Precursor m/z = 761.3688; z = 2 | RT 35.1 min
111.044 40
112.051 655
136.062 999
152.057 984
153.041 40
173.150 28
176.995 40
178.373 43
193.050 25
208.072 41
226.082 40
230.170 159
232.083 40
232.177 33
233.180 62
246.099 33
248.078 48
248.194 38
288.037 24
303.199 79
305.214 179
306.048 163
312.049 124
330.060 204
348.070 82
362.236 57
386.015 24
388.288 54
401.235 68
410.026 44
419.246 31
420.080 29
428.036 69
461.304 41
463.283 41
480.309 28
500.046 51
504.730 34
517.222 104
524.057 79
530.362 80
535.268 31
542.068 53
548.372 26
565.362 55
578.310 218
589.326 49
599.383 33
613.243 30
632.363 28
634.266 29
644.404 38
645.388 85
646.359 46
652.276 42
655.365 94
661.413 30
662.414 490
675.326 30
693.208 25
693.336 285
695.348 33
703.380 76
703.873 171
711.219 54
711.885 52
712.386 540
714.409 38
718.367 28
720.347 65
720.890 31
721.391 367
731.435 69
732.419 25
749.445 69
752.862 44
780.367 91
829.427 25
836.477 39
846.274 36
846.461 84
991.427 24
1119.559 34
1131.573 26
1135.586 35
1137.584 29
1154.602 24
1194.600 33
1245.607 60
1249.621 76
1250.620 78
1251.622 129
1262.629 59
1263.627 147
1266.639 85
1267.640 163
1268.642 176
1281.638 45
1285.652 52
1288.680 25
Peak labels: y2 +K(tmtpro)N at 565.362; y3 +P at 662.414; b1 +(tmtpro)-G at 362.236; b2 +T at 463.283; b3 +D at 578.310; b4 +D at 693.336; b7^2 +S(ph)PK(tmtpro) at 695.348; y3-18 at 644.404; y3-17 at 645.388; y4-98 at 731.435; y5-98 at 846.461; b4-18 at 675.326; b7-98^2 at 646.359; precursor-98^2 at 712.386; precursor-17^2 at 752.862; cleaved tag at 305.214
Assignment: (tmtpro)-GTDDS(ph)PK(tmtpro)N
Est. probability: 90%
Calculated mass: 1520.7369 Da
Precursor mass error: -9.1 ppm
Intensity explained: 23%
Bond coverage: 7 of 7
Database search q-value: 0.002
Neutral mass: 1520.723 Da

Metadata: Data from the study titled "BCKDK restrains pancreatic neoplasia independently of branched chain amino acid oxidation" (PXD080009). Sampled organism(s): Mus musculus. Digestion: trypsin. The peptide ions were fragmented by HCD; the mass spectrometer was Orbitrap Fusion Lumos.